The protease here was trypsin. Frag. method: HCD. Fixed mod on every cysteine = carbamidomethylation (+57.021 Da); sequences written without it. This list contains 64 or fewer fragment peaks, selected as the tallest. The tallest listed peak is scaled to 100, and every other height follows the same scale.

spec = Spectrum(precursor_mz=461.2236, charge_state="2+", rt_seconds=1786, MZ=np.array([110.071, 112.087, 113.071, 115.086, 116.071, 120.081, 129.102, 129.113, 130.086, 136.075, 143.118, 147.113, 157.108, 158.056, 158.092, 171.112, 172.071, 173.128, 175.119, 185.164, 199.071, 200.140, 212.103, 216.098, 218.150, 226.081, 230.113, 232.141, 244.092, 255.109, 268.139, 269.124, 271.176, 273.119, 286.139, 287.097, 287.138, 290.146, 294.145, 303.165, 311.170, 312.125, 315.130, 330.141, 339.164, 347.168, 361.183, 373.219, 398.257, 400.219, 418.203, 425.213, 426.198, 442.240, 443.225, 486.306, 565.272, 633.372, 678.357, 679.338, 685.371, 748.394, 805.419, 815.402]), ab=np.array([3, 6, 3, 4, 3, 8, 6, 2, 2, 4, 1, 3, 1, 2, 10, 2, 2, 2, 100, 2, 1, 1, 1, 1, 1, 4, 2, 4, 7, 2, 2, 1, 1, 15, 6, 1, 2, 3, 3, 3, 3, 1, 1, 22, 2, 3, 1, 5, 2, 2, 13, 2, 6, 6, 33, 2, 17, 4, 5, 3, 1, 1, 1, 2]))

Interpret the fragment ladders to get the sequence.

At charge 2+, a precursor m/z of 461.2236 gives a neutral mass of 920.433 Da.

For the y series, read from the C-terminus and start from water plus a proton (19.018):
y1 175.119: +156.101 = R
y2 232.141: +57.022 = G
y3 361.183: +129.042 = E
y4 418.203: +57.020 = G
y5 565.272: +147.069 = F
y6 678.357: +113.085 = L/I
What remains between the final y ion and the whole peptide (MH+)? 243.08 = a gap that may be D + Q, or E + N, or G + W (this step gives no order)

Putting the steps together: (243.08 Da)LFGEGR. This is not a full sequence. I and L are not distinguished.

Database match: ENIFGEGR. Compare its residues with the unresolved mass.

243.08 Da is EN, whose residues add up to 243.086.
Total: 920.435 Da calculated, 920.433 Da from the precursor.

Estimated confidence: very strong, 99%
Annotation: 112.087 is immonium R-17 | 120.081 is immonium F | 129.113 is immonium R | 157.108 is y1-18 | 158.092 is y1-17 | 175.119 is y1 | 216.098 is a2 | 226.081 is b2-18 | 232.141 is y2 | 244.092 is b2 | 339.164 is b3-18 | 361.183 is y3 | 418.203 is y4 | 565.272 is y5 | 678.357 is y6